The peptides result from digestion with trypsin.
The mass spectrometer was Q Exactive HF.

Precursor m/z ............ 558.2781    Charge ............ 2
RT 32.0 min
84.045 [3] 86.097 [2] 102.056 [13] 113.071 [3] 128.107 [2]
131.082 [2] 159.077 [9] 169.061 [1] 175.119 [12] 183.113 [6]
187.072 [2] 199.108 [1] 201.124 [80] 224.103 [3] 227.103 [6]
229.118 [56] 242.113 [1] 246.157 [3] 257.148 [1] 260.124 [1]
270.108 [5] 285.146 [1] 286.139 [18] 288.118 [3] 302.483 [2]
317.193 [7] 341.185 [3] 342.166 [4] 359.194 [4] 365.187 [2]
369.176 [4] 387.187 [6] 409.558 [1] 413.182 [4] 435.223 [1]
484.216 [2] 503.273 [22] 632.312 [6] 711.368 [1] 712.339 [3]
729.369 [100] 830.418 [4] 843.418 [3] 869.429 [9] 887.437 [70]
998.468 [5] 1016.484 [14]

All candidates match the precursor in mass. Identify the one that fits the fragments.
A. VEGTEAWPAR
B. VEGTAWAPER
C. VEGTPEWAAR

VEGTPEWAAR (C). Series b and y, matched ions: 10 for A, 9 for B and 13 for C.

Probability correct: 0.99
Marked peaks:
84.05 → E-H2O immonium
102.06 → E immonium
131.08 → GT-CO internal
159.08 → GT internal
169.06 → EG-H2O internal
175.12 → y1
187.07 → EG internal
199.11 → TP internal
201.12 → a2
227.10 → PE internal
229.12 → b2
246.16 → y2
270.11 → EGT-H2O internal
286.14 → b3
288.12 → EGT internal
317.19 → y3
359.19 → a4
365.19 → y6++
369.18 → b4-H2O
387.19 → b4
413.18 → PEW internal
435.22 → y8-H2O++
484.22 → PEWA internal
503.27 → y4
632.31 → y5
712.34 → y6-NH3
729.37 → y6
830.42 → y7
869.43 → y8-H2O
887.44 → y8
998.47 → y9-H2O
1016.48 → y9